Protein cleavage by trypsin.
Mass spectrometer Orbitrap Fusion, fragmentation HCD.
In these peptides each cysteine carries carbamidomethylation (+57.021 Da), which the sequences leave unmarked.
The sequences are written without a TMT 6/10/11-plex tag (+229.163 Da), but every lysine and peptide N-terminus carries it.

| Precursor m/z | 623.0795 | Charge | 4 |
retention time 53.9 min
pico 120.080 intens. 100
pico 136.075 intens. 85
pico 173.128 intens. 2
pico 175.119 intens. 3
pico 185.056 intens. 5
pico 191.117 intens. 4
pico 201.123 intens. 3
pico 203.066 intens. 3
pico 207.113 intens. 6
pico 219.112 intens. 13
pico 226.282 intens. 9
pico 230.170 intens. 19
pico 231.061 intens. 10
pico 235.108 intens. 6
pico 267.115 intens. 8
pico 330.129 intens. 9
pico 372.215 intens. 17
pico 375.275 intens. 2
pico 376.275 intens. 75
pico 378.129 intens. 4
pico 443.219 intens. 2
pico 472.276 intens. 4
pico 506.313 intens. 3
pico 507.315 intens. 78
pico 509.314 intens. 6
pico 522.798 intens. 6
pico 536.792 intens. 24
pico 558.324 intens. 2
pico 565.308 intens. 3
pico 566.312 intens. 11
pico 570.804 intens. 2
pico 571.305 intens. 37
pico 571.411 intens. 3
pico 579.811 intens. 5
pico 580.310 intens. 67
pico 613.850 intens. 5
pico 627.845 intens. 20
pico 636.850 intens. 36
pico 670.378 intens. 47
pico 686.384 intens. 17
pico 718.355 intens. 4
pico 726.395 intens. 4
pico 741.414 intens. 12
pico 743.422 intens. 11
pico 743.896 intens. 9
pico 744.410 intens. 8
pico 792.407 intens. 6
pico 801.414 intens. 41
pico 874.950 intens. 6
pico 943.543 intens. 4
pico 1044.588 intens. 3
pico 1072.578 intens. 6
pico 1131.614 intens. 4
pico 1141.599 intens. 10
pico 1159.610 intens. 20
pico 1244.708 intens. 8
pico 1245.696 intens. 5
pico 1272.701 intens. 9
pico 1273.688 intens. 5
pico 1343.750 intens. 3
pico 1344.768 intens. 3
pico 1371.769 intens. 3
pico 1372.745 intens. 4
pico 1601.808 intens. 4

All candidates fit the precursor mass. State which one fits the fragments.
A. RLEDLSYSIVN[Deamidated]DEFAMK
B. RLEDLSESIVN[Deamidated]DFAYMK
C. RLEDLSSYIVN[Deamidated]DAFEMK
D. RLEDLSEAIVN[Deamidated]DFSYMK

Candidate B. b and y ions that find a matching peak: 6 for A, 20 for B, 6 for C and 9 for D.

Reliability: secure
Peak annotations: [(376.28, "y1"), (507.32, "y2"), (670.38, "y3"), (741.41, "y4"), (743.42, "b4"), (372.22, "b4^2+"), (943.54, "b6"), (472.28, "b6^2+"), (1072.58, "b7"), (536.79, "b7^2+"), (1159.61, "b8"), (580.31, "b8^2+"), (1272.70, "b9"), (636.85, "b9^2+"), (1371.77, "b10"), (686.38, "b10^2+"), (743.90, "b11^2+"), (1601.81, "b12"), (801.41, "b12^2+"), (874.95, "b13^2+"), (726.40, "b4-17"), (1141.60, "b8-18"), (571.31, "b8-18^2+"), (627.85, "b9-18^2+"), (792.41, "b12-18^2+"), (1044.59, "a7"), (1131.61, "a8"), (1244.71, "a9"), (173.13, "int(LS-28)"), (191.12, "int(FA-28)"), (201.12, "int(LS)"), (203.07, "int(N[Deamidated]D-28)"), (207.11, "int(AY-28)"), (219.11, "int(FA)"), (231.06, "int(N[Deamidated]D)"), (235.11, "int(AY)"), (330.13, "int(VN[Deamidated]D)"), (378.13, "int(N[Deamidated]DF)"), (120.08, "Imm-F"), (136.08, "Imm-Y"), (230.17, "whole tag")]